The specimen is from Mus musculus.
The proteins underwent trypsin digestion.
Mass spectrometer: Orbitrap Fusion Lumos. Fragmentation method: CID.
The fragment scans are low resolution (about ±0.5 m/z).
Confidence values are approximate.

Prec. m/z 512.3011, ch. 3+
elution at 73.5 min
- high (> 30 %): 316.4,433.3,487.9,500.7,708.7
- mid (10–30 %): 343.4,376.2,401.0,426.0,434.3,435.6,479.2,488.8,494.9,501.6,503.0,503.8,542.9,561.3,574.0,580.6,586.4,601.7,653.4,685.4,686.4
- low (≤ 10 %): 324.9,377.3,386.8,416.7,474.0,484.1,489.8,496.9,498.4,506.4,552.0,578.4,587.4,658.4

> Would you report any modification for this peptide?
Yes. On the peptide: a TMT 6/10/11-plex tag on the N-terminus and a TMT 6/10/11-plex tag on K11.

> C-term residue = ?
Lysine, symbol K.

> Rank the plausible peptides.
1. [+229.1629]-VTGVVSDSQGK[+229.1629] (high)

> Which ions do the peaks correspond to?
376.2 is y1 +K[+229.1629]; 433.3 is y2 +G; 561.3 is y3 +Q; 426.0 is y6++ +SDS; 586.4 is b4; 685.4 is b5 +V; 343.4 is b5++; 386.8 is b6++ +S; 487.9 is b8++ +DS; 552.0 is b9++ +Q; 377.3 is y1 M+1; 434.3 is y2 M+1; 587.4 is b4 M+1

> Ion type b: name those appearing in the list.
b4, b5, b6, b8 and b9.

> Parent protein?
Oxysterol-binding protein 2 (Osbp2, Q5QNQ6), residues 728 to 738.

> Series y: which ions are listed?
y1, y2, y3 and y6.